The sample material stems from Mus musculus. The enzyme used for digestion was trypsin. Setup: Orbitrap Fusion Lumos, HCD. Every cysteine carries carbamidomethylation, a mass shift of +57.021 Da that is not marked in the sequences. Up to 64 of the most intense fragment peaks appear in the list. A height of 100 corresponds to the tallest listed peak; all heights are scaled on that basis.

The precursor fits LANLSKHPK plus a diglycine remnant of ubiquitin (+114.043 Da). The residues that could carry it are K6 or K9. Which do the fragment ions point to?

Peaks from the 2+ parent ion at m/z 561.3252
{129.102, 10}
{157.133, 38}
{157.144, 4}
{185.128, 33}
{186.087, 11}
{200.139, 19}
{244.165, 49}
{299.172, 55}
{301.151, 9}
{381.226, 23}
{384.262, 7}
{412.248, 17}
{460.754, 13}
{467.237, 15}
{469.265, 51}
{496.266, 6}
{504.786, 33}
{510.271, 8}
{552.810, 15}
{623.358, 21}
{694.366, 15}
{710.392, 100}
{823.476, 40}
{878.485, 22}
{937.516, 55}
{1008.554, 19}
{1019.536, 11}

For y2 at 244.165, y3 at 381.226 and b7 at 878.485, K6 gives a match and placement on K9 gives none. The modification is placed on K6, which gives LANLSK[GG]HPK.

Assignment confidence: secure, 99%
Matched peaks: 710.392 y5, 299.172 b3, 937.516 y7, 469.265 y7++, 244.165 y2, 823.476 y6, 157.133 a2, 185.128 b2, 504.786 y8++, 381.226 y3, 878.485 b7, 623.358 y4, 1008.554 y8, 412.248 b4, 552.810 precursor-NH3++, 467.237 internal SK[GG]H, 460.754 y7-NH3++, 186.087 internal AN, 129.102 y1-H2O, 384.262 a4, 496.266 y8-NH3++